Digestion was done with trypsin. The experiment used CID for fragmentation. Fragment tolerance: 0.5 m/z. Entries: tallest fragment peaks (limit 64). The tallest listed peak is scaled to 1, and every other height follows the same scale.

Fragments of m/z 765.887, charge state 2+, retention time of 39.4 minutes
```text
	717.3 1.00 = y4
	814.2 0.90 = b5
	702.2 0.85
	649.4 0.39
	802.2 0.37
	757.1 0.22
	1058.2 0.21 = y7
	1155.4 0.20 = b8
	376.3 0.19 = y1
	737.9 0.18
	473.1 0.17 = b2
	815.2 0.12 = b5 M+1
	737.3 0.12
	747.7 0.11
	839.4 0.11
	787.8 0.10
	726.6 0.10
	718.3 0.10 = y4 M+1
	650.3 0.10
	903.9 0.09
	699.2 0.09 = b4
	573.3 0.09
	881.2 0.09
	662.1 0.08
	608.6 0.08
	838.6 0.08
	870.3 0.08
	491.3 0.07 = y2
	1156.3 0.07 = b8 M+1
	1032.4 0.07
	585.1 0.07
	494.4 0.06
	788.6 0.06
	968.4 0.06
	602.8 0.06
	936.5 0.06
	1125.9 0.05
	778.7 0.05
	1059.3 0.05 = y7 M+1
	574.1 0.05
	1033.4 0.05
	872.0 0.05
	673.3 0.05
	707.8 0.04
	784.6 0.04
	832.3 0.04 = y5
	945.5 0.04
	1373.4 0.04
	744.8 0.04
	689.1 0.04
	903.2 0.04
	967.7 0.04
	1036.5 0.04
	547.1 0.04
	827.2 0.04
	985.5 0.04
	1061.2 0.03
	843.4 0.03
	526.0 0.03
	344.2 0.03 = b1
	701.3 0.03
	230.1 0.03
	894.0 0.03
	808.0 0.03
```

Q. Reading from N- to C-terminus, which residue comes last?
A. Lysine (K)

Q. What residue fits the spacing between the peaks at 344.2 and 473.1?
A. Gap: 128.9 | Match: glutamate (E) | Residue mass: 129.0

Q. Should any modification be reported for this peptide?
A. Yes, record a TMT 6/10/11-plex tag on the N-terminus and a TMT 6/10/11-plex tag on K9.

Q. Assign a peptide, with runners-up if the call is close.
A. (tmt)-NEPEDPEDK(tmt) (95%)

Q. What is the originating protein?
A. Protein kinase C binding protein 1 (Zmynd8, Q80Y82), residues 638 to 646.

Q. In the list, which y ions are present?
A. y1, y2, y4, y5 and y7.

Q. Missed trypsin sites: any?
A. Zero missed sites.